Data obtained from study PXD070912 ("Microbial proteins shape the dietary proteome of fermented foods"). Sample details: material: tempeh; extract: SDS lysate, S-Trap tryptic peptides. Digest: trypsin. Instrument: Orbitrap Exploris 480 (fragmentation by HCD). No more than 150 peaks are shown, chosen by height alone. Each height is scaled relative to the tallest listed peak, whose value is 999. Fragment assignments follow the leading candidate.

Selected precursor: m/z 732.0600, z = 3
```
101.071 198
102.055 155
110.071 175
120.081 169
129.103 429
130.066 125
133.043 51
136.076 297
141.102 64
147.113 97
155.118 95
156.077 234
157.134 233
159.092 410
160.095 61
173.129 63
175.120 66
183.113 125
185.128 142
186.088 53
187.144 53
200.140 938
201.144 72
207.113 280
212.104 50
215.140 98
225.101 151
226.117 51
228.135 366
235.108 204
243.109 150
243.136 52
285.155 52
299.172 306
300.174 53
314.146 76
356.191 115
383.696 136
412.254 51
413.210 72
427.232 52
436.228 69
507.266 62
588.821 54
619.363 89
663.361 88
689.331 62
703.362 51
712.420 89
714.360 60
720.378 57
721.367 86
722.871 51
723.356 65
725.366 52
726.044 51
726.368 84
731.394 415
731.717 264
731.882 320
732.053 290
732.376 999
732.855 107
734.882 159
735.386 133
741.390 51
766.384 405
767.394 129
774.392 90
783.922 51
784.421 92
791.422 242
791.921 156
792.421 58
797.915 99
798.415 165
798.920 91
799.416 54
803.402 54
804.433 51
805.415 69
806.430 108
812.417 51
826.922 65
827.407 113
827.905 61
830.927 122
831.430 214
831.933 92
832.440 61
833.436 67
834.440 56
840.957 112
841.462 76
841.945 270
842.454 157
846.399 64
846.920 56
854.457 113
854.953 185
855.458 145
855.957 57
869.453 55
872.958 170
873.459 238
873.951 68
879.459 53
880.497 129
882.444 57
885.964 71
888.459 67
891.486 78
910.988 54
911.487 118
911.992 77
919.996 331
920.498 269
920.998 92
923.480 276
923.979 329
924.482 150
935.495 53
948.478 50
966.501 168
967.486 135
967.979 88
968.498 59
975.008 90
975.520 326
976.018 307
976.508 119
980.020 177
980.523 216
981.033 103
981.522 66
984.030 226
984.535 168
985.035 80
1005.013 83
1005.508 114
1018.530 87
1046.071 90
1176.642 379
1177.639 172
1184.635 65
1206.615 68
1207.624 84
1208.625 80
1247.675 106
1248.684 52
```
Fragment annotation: imm(Q) at 101.071; imm(H) at 110.071; y1 at 156.077; a2 at 200.140; a2+i at 201.144; y2-H2O at 225.101; b2 at 228.135; y2 at 243.109; internal QGV at 285.155; internal IQG at 299.172; internal IQG+i at 300.174; y3 at 314.146; b3 at 356.191; y7^2 at 383.696; b4 at 413.210; y4 at 427.232; y11^2 at 588.821; y14^2 at 721.367; p-H2O^3 at 726.044; y7 at 766.384; y7+i at 767.394; y16-NH3^2 at 797.915; y16-NH3^2+i at 798.415; y16-NH3^2+2i at 798.920; y16-NH3^2+3i at 799.416; y16^2 at 806.430; y17-NH3^2 at 833.436; y17^2 at 841.945; y17^2+i at 842.454; y8 at 879.459; y18^2 at 891.486; y19-H2O^2 at 910.988; y19-NH3^2 at 911.487; y19-NH3^2+i at 911.992; y19^2 at 919.996; y19^2+i at 920.498; y19^2+2i at 920.998; y9-H2O at 948.478; y9 at 966.501; y20-H2O^2 at 975.008; y20-NH3^2 at 975.520; y20-NH3^2+i at 976.018; y20^2 at 984.030; y20^2+i at 984.535; y20^2+2i at 985.035; b11 at 1018.530; y11 at 1176.642; y11+i at 1177.639; y12 at 1247.675; y12+i at 1248.684
Peptide: NIQGVAGLGHAPISLPNQLASH
Conf.: confident, 99%
Elemental formula: C96H156N30O29
Calculated monoisotopic mass: 2193.1654 Da
Precursor mass error: -3.3 ppm
Intensity explained: 39%
Backbone bonds with an ion: 15 of 21
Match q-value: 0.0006
Neutral mass: 2193.158 Da
Cleavage: one end was not made by the enzyme
Stretches of unproven order: N1-I2, G7-L8, G9-H10, P12-I13, P16-Q18